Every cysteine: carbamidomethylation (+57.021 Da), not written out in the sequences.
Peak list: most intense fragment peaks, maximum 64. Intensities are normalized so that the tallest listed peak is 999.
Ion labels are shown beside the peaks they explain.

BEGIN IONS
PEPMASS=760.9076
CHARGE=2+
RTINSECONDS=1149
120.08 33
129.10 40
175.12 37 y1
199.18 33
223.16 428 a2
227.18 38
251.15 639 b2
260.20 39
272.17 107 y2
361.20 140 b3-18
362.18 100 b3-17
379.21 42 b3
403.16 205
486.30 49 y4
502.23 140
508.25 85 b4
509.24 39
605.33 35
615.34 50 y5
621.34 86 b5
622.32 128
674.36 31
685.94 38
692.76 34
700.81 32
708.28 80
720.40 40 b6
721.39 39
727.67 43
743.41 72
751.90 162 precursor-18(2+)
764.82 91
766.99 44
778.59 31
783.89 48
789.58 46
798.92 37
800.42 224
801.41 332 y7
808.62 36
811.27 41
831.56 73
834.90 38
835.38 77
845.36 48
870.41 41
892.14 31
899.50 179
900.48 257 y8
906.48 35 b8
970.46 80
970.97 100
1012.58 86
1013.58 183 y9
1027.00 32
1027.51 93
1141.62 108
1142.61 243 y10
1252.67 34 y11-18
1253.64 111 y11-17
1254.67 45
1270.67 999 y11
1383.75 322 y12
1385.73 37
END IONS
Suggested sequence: HLQELVGQ(deam)ETLPR
Estimated probability: 0.95
Other possibilities: none
Mods: deamidation on Q8; Monoisotopic mass: 1519.7995 Da; Error: +0.8 ppm; Bonds covered: 10 of 12; Organism: Homo sapiens; Measured neutral mass: 1519.801 Da

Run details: Organism(s): Homo sapiens. Enzymatic digestion was performed using trypsin. Peptide fragmentation: HCD.